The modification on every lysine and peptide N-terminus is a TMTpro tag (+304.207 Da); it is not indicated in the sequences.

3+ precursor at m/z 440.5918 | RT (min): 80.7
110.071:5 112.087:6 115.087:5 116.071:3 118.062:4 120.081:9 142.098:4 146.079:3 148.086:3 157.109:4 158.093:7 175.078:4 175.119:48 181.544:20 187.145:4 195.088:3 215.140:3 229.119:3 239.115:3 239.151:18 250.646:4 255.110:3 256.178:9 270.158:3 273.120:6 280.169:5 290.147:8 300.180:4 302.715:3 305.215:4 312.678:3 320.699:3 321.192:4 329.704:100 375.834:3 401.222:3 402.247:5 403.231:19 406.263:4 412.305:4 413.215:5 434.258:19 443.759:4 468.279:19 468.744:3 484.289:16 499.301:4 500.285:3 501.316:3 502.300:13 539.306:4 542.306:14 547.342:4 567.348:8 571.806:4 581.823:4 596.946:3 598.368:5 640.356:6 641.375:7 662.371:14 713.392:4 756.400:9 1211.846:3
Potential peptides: {"EIDVRLDR": "65%", "EIDVRIDR": "30%"}
I/L variants: identical fragment masses.
Peak assignments under the best match:
- immonium R-NH3, 112.087
- y1-H2O, 157.109
- y1-NH3, 158.093
- y1, 175.119
- int(ID), 229.119
- int(VR), 256.178
- y2-NH3, 273.120
- y4 2+, 280.169
- y2, 290.147
- cleaved tag, 305.215
- y5-H2O 2+, 320.699
- y5-NH3 2+, 321.192
- y5 2+, 329.704
- y3, 403.231
- a1, 406.263
- b1, 434.258
- y7 2+, 443.759
- int(IDVR), 484.289
- y4-NH3, 542.306
- b2, 547.342
- y5-NH3, 641.375
- b3, 662.371
- y6-NH3, 756.400

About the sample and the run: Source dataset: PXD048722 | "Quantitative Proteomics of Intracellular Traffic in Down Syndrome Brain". Origin (species): Mus musculus. Sample details: strain: Ts65Dn x B6C3F1 offspring; material: cerebral cortex synaptic fraction; extract: Triton-insoluble synaptic fraction. The proteins underwent trypsin digestion. Instrument of acquisition: Orbitrap Fusion.